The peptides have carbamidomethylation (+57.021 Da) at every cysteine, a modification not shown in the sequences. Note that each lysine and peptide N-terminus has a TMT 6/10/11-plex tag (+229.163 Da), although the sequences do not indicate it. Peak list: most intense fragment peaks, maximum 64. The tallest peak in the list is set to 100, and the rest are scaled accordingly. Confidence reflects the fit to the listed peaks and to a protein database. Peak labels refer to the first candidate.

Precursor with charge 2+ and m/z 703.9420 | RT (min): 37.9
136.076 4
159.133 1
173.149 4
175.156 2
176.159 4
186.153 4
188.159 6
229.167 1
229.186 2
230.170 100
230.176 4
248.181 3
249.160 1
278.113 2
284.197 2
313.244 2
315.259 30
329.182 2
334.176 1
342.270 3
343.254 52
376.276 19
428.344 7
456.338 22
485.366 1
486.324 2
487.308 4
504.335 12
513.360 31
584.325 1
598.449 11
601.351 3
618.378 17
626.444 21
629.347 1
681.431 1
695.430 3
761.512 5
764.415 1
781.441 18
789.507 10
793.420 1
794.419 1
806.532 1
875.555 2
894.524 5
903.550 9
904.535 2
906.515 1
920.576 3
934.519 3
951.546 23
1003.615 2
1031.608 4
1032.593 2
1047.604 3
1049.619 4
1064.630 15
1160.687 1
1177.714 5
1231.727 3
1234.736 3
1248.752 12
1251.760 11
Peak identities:
- tag ion, 230.170
- b1, 343.254
- b3, 513.360
- a1, 315.259
- y6, 951.546
- b2, 456.338
- b4, 626.444
- y1, 376.276
- y4, 781.441
- y3, 618.378
- y7, 1064.630
- y2, 504.335
- a4, 598.449
- b5, 789.507
- b6, 903.550
- a2, 428.344
- a5, 761.512
- y5, 894.524
- b7, 1031.608
- Imm-Y, 136.076
- y2-NH3, 487.308
- y6-NH3, 934.519
- y3-NH3, 601.351
- precursor-NH3²⁺, 695.430
- y7-NH3, 1047.604
- internal-YN, 278.113
- internal-IGL, 284.197
- a7, 1003.615
- y2-H2O, 486.324
- a6, 875.555
- y4-NH3, 764.415
- internal-GLY, 334.176
- a3, 485.366
Best hit: LIGLYNQK - firm, 99%
Modified residues: only the fixed ones
Molecular formula: C60[13C]8H113N13[15N]2O16
Precursor error: -0.3 ppm
Share of listed intensity explained: 83%
Bond coverage: 7 of 7
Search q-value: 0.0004
From protein: Vesicle amine transport 1-like (Vat1l, M0R3N4)
Position in protein: 336-343
Taxon: Rattus norvegicus

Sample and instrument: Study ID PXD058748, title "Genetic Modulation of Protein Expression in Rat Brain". The sample was prepared from Rattus norvegicus. Peptides were produced with trypsin as the protease. Instrument: Orbitrap Fusion, HCD.